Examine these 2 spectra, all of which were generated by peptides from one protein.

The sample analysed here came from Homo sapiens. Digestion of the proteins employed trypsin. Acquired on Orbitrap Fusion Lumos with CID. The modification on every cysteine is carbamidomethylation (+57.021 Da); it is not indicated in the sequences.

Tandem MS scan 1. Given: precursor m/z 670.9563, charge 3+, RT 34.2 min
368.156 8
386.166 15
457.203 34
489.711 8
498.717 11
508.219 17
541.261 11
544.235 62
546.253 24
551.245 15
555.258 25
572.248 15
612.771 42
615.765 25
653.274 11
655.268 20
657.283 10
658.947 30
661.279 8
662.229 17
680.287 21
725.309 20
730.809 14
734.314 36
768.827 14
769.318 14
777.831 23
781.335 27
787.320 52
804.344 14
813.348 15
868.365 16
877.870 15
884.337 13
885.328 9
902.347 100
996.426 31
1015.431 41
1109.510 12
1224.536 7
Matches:
1. GKDSYETSQLDDQSAETH | 99%
Annotated peaks:
- 386.166: y3
- 457.203: y4
- 544.235: y5
- 787.320: y7
- 902.347: y8
- 1015.431: y9
- 508.219: y9^2
- 572.248: y10^2
- 615.765: y11^2
- 730.809: y13^2
- 551.245: b5
- 680.287: b6
- 781.335: b7
- 868.365: b8
- 996.426: b9
- 498.717: b9^2
- 1109.510: b10
- 555.258: b10^2
- 1224.536: b11
- 612.771: b11^2
- 734.314: b13^2
- 777.831: b14^2
- 813.348: b15^2
- 877.870: b16^2
- 368.156: y3-H2O
- 655.268: y6-NH3
- 884.337: y8-H2O
- 885.328: y8-NH3
- 657.283: y12-H2O^2
- 489.711: b9-H2O^2
- 546.253: b10-H2O^2
- 661.279: b12-H2O^2
- 725.309: b13-H2O^2
- 768.827: b14-H2O^2
- 804.344: b15-H2O^2

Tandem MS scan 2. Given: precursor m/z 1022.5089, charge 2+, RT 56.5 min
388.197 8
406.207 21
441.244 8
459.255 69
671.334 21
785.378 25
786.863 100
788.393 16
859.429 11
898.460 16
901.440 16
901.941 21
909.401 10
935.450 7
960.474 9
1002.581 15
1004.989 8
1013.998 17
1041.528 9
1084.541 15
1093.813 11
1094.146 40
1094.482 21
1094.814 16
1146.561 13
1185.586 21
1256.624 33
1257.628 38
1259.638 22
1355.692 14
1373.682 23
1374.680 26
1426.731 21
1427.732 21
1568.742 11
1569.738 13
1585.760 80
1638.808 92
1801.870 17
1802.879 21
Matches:
1. NKYPDAVATWLNPDPSQK | 99%
Annotated peaks:
- 459.255: y4
- 671.334: y6
- 785.378: y7
- 898.460: y8
- 1084.541: y9
- 1185.586: y10
- 1256.624: y11
- 1355.692: y12
- 1426.731: y13
- 1638.808: y15
- 1801.870: y16
- 901.440: y16^2
- 406.207: b3
- 788.393: b7
- 859.429: b8
- 960.474: b9
- 1146.561: b10
- 1259.638: b11
- 1373.682: b12
- 1585.760: b14
- 441.244: y4-H2O
- 388.197: b3-H2O
- 1568.742: b14-NH3
- 1013.998: parent-NH3^2
- 901.941: y16^2 M+1
- 1257.628: y11 M+1
- 1374.680: b12 M+1
- 1427.732: y13 M+1
- 1569.738: b14-NH3 M+1
- 1802.879: y16 M+1

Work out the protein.
Osteopontin (SPP1, P10451).

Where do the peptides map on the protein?
NKYPDAVATWLNPDPSQK (34-51), GKDSYETSQLDDQSAETH (221-238).

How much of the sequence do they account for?
Residue count: 36 covered of 314 total (11%).